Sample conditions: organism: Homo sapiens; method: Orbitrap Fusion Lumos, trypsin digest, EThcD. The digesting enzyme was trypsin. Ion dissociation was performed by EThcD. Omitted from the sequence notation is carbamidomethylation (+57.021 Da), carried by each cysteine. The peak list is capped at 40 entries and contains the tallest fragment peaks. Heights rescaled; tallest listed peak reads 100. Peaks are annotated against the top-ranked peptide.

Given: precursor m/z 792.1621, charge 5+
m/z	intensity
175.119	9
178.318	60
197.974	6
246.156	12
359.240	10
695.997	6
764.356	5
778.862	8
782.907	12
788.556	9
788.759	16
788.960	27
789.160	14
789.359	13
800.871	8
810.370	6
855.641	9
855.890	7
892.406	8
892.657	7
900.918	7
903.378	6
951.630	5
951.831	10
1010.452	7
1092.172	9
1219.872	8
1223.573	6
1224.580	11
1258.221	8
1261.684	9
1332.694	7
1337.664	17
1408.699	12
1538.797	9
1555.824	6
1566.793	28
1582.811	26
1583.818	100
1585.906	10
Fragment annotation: [(175.119, "y1+"), (695.997, "c19+++"), (764.356, "y13-H2O++"), (788.556, "precursor-H2O^5"), (788.759, "precursor-NH3^5"), (788.960, "precursor-NH3^5 13C"), (789.160, "precursor-NH3^5 13C2"), (789.359, "precursor-NH3^5 13C3"), (810.370, "c23+++"), (892.406, "b17++"), (900.918, "c17++"), (903.378, "y8+")]
Top candidate: LGNFAHDTGEGSISPYHRENGGDLTWELGSGYFGCR
Chance of being right: 60%
Observed mass: 3955.774 Da